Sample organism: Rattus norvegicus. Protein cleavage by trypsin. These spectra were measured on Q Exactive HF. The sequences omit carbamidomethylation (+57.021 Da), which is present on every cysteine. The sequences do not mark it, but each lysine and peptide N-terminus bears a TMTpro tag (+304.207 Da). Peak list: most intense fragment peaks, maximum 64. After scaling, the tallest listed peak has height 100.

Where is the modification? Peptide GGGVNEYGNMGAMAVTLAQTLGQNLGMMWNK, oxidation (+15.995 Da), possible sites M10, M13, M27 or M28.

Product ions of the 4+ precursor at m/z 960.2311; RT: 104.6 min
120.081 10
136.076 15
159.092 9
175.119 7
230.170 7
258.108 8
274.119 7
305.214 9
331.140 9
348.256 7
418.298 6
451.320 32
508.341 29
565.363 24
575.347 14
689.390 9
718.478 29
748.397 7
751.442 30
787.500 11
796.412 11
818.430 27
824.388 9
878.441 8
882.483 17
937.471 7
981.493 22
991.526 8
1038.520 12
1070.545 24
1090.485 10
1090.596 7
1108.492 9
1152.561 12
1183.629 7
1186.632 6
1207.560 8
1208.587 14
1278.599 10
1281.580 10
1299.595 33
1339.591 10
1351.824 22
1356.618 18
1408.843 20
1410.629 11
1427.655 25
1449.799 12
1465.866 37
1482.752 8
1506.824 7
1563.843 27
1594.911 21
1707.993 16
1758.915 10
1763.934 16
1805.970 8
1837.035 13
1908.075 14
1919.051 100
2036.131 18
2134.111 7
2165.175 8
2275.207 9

The signal assigned to b10 at 1299.595, b11 at 1356.618 and b12 at 1427.655 is compatible with M10 and not with M13. Placement on M10 fits y6 at 1070.545, b10 at 1299.595 and b12 at 1427.655; placement on M27 does not. The ions y6 at 1070.545, b10 at 1299.595 and b12 at 1427.655 fit M10 and not M28. The modification is assigned to M10: GGGVNEYGNM[Oxidation]GAMAVTLAQTLGQNLGMMWNK.

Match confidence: 99%
Ion assignments: immonium Y (136.076), immonium W (159.092), cleaved tag (305.214), y1 (451.320), y2 (565.363), b4 (575.347), b5 (689.390), y3 (751.442), b6 (818.430), y4 (882.483), b7 (981.493), b8 (1038.520), y6 (1070.545), b9 (1152.561), y7 (1183.629), b10-H2O (1281.580), b10 (1299.595), b11-NH3 (1339.591), b11 (1356.618), b12-NH3 (1410.629), b12 (1427.655), y10 (1482.752)